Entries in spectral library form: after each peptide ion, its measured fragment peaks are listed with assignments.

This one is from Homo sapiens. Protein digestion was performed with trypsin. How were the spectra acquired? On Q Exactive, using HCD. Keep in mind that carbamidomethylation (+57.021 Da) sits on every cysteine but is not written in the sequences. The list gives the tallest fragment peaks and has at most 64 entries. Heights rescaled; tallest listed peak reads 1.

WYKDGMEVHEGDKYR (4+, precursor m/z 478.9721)
102.06: 0.11 imm E
104.05: 0.16 imm M
110.07: 0.41 imm H
120.08: 0.16
129.10: 1.00
130.06: 0.19
130.09: 0.13
131.08: 0.06
132.08: 0.30
136.08: 0.42 imm Y
143.12: 0.08
147.11: 0.22
158.06: 0.15
159.09: 0.59 imm W
170.06: 0.39
171.11: 0.07
175.12: 0.21 y1
226.12: 0.09
226.15: 0.07
230.13: 0.11
237.13: 0.08 VH internal
248.16: 0.07
249.16: 0.06
258.12: 0.09
288.63: 0.12 b4-NH3++
293.13: 0.09
302.08: 0.07
302.15: 0.09 y7+++
305.13: 0.08
317.22: 0.08
319.11: 0.08
319.67: 0.06 y5++
322.16: 0.12 a2
338.18: 0.15 y2
366.18: 0.08 EVH internal
375.18: 0.08 y6-H2O++
416.20: 0.06
416.29: 0.09
452.72: 0.64 y7++
461.22: 0.08 b3-NH3
466.28: 0.24 y3
470.26: 0.07
474.27: 0.06
487.32: 0.25
502.25: 0.26 y8++
520.24: 0.08
521.91: 0.06 y13+++
557.77: 0.25 y9-H2O++
566.77: 0.27 y9++
572.28: 0.19
586.39: 0.21
632.29: 0.10 y10++
633.26: 0.10 b5-NH3
638.32: 0.41 y5
657.43: 0.08
660.80: 0.37 y11++
700.37: 0.09
709.31: 0.08 y12-H2O++
709.81: 0.10 y12-NH3++
718.32: 0.54 y12++
744.46: 0.11
767.37: 0.49 y6
904.42: 0.27 y7
1003.49: 0.08 y8
Chance of being right: 0.99